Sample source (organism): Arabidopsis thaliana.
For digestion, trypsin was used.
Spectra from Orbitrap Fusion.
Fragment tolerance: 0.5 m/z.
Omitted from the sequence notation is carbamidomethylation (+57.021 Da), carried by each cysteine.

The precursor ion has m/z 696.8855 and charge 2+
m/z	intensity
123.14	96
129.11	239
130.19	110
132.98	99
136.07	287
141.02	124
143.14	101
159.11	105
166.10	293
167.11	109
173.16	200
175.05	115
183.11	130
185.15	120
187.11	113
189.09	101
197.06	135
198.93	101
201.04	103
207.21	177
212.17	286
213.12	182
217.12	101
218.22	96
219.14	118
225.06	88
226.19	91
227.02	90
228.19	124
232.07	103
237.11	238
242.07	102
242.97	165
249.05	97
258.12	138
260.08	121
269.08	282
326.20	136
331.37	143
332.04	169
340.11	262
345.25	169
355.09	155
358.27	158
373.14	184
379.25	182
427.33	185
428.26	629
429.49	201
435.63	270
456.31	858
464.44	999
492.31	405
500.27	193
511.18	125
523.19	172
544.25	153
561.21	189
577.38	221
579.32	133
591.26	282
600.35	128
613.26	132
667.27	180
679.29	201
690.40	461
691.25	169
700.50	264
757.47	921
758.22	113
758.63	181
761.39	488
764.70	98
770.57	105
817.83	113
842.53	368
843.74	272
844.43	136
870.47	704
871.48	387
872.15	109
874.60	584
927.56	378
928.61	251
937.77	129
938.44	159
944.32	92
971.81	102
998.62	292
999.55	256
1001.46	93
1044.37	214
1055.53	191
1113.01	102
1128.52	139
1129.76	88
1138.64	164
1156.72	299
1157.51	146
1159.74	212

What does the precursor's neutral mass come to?
1391.756 Da, from (m/z − 1.00728) × 2.

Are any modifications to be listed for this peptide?
None.

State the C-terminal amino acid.
F, that is, phenylalanine.

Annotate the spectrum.
- y1+, 166.10
- y2+, 237.11
- y6+, 523.19
- b4+, 456.31
- b6+, 700.50
- b7+, 757.47
- b8+, 870.47
- b9+, 927.56
- b9++, 464.44
- b10+, 998.62
- b11+, 1055.53
- b12+, 1156.72
- y2-H2O+, 219.14
- b3-NH3+, 326.20
- b12-H2O+, 1138.64
- a1+, 129.11
- a2+, 228.19
- b8+ M+1, 871.48
- b9+ M+1, 928.61

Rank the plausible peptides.
RVSIPFGIGAGTAF - very high, 99%